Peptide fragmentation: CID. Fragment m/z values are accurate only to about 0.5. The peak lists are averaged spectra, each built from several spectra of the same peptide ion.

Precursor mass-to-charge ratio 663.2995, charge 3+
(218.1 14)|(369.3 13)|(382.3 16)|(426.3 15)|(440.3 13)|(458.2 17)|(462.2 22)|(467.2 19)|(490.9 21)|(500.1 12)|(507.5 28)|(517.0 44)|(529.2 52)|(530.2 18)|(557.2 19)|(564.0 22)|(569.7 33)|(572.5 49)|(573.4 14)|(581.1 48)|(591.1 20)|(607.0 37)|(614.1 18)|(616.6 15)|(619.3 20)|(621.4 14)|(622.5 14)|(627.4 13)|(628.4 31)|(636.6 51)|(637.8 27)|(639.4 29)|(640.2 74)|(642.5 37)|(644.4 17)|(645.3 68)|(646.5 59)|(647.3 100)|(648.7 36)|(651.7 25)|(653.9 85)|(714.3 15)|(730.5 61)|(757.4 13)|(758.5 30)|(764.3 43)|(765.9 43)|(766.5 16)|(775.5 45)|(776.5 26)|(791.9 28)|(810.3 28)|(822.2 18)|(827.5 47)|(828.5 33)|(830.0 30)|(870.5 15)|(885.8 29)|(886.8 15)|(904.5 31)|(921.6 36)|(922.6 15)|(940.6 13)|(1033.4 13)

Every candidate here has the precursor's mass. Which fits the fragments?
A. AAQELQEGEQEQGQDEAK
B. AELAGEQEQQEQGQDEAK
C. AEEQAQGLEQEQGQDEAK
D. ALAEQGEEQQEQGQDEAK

Option: C; peptide: AEEQAQGLEQEQGQDEAK.

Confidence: almost certain, 99%
Assignments: 218.1 [y2], 462.2 [y4], 647.3 [y6], 775.5 [y7], 904.5 [y8], 517.0 [y9²⁺], 581.1 [y10²⁺], 730.5 [y13²⁺], 765.9 [y14²⁺], 830.0 [y15²⁺], 458.2 [b4], 529.2 [b5], 714.3 [b7], 827.5 [b8], 764.3 [b14²⁺], 921.6 [b17²⁺], 758.5 [y7-NH3], 440.3 [b4-H2O], 639.4 [b6-H2O], 530.2 [b5 M+1], 776.5 [y7 M+1], 828.5 [b8 M+1]